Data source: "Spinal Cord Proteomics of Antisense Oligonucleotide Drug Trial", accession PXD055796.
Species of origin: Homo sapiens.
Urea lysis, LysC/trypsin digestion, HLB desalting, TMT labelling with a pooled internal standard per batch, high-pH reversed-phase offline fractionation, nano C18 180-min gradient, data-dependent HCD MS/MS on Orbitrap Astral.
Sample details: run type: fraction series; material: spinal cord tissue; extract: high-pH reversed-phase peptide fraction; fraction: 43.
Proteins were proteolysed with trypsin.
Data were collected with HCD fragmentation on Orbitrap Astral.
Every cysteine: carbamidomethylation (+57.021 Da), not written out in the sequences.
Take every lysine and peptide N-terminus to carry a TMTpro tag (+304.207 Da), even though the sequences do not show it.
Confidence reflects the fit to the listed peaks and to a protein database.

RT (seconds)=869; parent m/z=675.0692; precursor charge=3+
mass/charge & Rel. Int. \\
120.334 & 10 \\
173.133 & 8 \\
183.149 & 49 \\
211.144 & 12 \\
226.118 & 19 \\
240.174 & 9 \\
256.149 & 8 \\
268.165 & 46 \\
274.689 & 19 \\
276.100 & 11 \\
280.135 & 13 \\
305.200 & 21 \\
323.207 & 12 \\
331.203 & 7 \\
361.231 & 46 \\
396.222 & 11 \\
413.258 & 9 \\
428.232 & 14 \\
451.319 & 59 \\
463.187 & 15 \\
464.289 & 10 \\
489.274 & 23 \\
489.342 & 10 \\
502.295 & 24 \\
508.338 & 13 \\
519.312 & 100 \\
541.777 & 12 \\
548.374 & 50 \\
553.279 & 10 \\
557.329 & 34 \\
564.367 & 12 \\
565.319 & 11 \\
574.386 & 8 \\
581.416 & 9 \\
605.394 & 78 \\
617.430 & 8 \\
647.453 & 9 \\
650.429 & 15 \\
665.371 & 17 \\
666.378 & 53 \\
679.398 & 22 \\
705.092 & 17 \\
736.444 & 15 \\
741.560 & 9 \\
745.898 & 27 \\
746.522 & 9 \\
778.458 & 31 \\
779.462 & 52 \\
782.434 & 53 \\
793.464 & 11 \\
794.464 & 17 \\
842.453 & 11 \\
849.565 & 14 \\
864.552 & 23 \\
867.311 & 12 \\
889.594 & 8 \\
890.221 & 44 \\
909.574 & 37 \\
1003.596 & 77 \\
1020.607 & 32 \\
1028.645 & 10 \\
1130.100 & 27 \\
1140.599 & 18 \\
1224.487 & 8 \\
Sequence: VDFILQPLGMGPK - 99%
Modifications: only the fixed ones
Error: +1.2 ppm
Matched intensity: 44%
Bond coverage: 9 of 12
Protein: Carboxypeptidase Z (CPZ, Q66K79)
Location: 577-589
Protein's organism: Homo sapiens
Order taken from the database: V1-D2, L5-Q6, P7-L8
Peaks accounted for: b2 at 519.312 | y3 at 605.394 | y7 at 1003.596 | y1 at 451.319 | b3 at 666.378 | b4 at 779.462 | y2 at 548.374 | internal PLG at 268.165 | b6 at 1020.607 | y7^2 at 502.295 | internal DFIL at 489.274 | y2^2 at 274.689 | y4 at 736.444 | internal QPLG at 396.222 | y5 at 793.464 | internal PLGMGP at 553.279